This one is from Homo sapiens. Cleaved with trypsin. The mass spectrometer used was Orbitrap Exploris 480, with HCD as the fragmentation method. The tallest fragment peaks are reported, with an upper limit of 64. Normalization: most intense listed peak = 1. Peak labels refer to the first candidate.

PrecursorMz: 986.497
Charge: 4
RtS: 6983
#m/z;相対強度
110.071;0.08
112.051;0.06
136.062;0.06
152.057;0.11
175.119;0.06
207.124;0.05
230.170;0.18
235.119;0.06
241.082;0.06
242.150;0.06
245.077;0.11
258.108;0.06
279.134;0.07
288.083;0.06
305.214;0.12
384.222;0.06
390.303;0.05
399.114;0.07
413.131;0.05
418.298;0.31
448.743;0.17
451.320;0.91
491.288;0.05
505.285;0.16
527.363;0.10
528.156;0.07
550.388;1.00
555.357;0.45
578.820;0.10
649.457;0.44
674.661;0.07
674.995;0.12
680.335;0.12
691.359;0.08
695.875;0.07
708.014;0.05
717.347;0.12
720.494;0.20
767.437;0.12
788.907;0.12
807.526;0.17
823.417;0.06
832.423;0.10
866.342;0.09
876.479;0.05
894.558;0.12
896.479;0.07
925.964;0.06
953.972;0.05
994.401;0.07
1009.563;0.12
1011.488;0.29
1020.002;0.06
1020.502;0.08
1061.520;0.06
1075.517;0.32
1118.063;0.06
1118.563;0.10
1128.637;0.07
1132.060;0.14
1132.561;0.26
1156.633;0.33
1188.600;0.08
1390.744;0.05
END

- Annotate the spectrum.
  [(451.320, "y1 +K[TMTpro]"), (550.388, "y2 +V"), (649.457, "y3 +V"), (720.494, "y4 +A"), (807.526, "y5 +S"), (894.558, "y6 +S"), (418.298, "b1 +[TMTpro]-L"), (555.357, "b2 +H"), (767.437, "b4 +PD"), (384.222, "b4++"), (896.479, "b5 +E"), (448.743, "b5++"), (1009.563, "b6 +L"), (505.285, "b6++"), (1156.633, "b7 +F"), (578.820, "b7++"), (1390.744, "b9 +PH"), (695.875, "b9++"), (788.907, "b11++ +GE"), (832.423, "b12++ +S"), (953.972, "b14++ +WG"), (1011.488, "b15++ +D"), (674.661, "b15+++"), (1075.517, "b16++ +Q"), (717.347, "b16+++"), (1132.060, "b17++ +L"), (1188.600, "b18++ +L"), (823.417, "b12-H2O++"), (390.303, "a1"), (527.363, "a2"), (1128.637, "a7"), (207.124, "internal-HP-CO"), (235.119, "internal-HP"), (242.150, "internal-QL"), (245.077, "internal-DE"), (258.108, "internal-QE"), (288.083, "internal-GDD"), (110.071, "H immonium"), (305.214, "cleaved tag"), (674.995, "b15+++ iso1"), (1132.561, "b17++ iso1")]

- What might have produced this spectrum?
  [TMTpro]-LHPDELFPHGESWGDQLLQEGDDESSAVVK[TMTpro] (almost certain, 99%)

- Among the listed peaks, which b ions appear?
  b1, b2, b4, b5, b6, b7, b9, b11, b12, b14, b15, b16, b17 and b18.

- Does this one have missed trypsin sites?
  None were missed.

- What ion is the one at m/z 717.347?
  Ion b16+++ is the peak at m/z 717.347: the first 16 residues (LHPDELFPHGESWGDQ), charge 3+.